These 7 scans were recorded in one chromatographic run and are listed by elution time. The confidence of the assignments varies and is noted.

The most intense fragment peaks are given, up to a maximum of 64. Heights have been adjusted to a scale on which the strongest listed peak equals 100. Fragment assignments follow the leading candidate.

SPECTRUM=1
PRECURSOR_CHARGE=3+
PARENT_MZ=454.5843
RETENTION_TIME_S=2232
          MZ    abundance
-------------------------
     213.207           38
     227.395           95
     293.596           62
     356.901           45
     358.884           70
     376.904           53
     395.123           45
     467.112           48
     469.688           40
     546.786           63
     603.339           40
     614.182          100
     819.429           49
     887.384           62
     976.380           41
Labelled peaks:
  546.786 y10 2+
  819.429 y7
  603.339 y11 2+
Leading candidate: GVISSVTDDKGRK (strong, 90%)

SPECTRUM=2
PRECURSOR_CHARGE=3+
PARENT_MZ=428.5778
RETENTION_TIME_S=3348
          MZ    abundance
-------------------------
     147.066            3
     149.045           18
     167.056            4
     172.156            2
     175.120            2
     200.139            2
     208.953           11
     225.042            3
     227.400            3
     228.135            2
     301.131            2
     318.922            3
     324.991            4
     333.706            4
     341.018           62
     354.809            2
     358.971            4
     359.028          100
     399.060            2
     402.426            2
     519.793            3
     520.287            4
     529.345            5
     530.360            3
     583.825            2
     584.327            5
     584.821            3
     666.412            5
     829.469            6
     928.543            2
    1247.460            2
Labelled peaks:
  829.469 y6
  529.345 y4
  584.327 y9-NH3 2+
  666.412 y5
  333.706 y5 2+
  520.287 y8-NH3 2+
  928.543 y7
  200.139 a2
  175.120 y1
  228.135 b2
Leading candidate: VQQVYHQIIR (strong, 90%)

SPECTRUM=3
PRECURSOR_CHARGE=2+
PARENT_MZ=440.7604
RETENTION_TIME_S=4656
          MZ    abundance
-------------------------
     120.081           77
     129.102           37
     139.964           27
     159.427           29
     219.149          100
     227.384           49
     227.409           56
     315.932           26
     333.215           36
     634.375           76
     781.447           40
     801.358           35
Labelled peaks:
  219.149 a2
  120.081 imm(F)
  634.375 y6
  781.447 y7
  129.102 y1-H2O
  333.215 y3
Leading candidate: VFSITSVK (strong, 90%)

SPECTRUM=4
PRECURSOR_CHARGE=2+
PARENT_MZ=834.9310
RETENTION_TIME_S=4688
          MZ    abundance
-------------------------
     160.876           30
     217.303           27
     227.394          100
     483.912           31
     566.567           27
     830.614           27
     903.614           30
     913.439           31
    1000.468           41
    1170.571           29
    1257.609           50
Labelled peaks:
  1257.609 y13
  1000.468 y10
  913.439 y9
  1170.571 y12
Leading candidate: QVAISGLSPDAEPSAAR (strong, 90%)

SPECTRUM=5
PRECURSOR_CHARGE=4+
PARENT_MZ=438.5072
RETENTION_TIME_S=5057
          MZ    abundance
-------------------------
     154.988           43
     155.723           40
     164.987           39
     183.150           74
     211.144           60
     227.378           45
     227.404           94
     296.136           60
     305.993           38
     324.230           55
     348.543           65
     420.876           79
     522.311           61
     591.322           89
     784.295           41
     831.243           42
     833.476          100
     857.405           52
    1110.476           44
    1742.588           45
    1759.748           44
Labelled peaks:
  833.476 y8
  591.322 b6-H2O
  348.543 y10 3+
  522.311 y10 2+
  296.136 b3
  324.230 int PLI
Leading candidate: TGHVITVPLITDATGKK (weak, 60%)

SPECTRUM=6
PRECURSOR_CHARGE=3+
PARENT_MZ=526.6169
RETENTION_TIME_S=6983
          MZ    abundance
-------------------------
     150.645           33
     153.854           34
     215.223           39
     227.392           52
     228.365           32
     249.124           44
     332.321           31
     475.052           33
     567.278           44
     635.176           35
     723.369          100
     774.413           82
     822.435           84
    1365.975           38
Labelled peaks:
  723.369 y7
  822.435 y8
  567.278 y5
Leading candidate: ALLNNMVVGVSEGFK (weak, 60%)

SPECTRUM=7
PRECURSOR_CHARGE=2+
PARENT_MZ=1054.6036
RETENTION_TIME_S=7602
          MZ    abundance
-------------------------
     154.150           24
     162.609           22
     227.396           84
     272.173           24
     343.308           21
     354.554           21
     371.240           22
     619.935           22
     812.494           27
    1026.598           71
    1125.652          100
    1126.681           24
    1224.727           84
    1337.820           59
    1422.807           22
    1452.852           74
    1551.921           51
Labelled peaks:
  1125.652 y11
  1224.727 y12
  1452.852 y14
  1026.598 y10
  1337.820 y13
  1551.921 y15
  812.494 y8
  272.173 y2
  371.240 y3
Leading candidate: LIDSGAVDLVVVDSVAALVPR (strong, 90%)

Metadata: The sample material stems from Streptococcus pneumoniae D39. The study examines how the conserved streptococcal S protein (Ess) coordinates cell wall repair and modification in Streptococcus pneumoniae. Proteins interacting with the S protein were identified by GFP-Trap pull-down of a GFP-Ess fusion strain compared with a strain expressing GFP alone as a negative control, followed by LC-MS/MS. Sample details: strain: D39; material: cell lysate; medium: C+Y medium; time: exponential phase (OD600 0.2); extract: GFP-Trap pull-down. Digestion was done with trypsin. Spectrometer: Orbitrap Exploris 480.